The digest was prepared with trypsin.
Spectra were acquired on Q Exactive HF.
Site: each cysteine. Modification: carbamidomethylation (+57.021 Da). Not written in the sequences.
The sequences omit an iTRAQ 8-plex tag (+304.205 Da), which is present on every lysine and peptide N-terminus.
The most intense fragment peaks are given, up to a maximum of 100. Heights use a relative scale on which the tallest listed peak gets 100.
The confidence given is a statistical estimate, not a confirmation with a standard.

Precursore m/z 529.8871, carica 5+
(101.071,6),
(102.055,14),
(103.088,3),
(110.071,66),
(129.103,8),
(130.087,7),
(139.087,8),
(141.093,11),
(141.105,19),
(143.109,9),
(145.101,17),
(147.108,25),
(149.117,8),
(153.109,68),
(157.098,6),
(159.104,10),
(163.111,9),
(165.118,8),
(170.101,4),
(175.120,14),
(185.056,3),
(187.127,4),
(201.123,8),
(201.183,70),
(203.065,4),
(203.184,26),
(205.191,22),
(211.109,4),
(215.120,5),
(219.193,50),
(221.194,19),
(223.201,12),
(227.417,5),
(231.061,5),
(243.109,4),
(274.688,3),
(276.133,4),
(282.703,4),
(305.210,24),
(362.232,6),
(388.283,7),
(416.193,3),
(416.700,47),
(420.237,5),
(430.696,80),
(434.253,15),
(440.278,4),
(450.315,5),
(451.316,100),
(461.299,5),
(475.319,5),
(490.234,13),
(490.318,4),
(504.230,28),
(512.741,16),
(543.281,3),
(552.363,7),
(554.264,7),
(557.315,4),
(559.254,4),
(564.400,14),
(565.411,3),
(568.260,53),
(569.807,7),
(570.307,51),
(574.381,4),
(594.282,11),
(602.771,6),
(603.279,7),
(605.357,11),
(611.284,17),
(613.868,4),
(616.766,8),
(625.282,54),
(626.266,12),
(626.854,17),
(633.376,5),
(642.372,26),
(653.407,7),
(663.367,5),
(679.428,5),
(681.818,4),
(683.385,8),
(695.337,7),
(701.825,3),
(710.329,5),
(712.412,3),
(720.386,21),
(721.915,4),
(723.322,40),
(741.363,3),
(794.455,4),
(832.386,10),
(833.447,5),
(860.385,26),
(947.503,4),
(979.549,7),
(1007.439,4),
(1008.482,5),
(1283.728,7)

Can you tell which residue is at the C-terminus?
K (lysine).

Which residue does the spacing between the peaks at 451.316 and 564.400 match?
Delta = 113.084; match: leucine or isoleucine (L/I) (residue mass 113.084).

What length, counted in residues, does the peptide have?
14 residues long.

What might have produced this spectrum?
ECEHFQNLGKDDLK
Confidence in the match: firm, 99%

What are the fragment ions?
[(101.071, "Q immonium"), (102.055, "E immonium"), (110.071, "H immonium"), (282.703, "y(2)++"), (305.210, "whole tag"), (430.696, "b(4)++"), (434.253, "b(1)"), (451.316, "y(1)"), (504.230, "b(5)++"), (559.254, "b(6)-H2O++"), (564.400, "y(2)"), (568.260, "b(6)++"), (594.282, "b(2)"), (605.357, "y(5)-NH3++"), (616.766, "b(7)-NH3++"), (625.282, "b(7)++"), (633.376, "y(6)-H2O++"), (679.428, "y(3)"), (681.818, "b(8)++"), (695.337, "a(3)"), (701.825, "b(9)-NH3++"), (710.329, "b(9)++"), (723.322, "b(3)"), (794.455, "y(4)"), (832.386, "a(4)"), (860.385, "b(4)"), (1007.439, "b(5)")]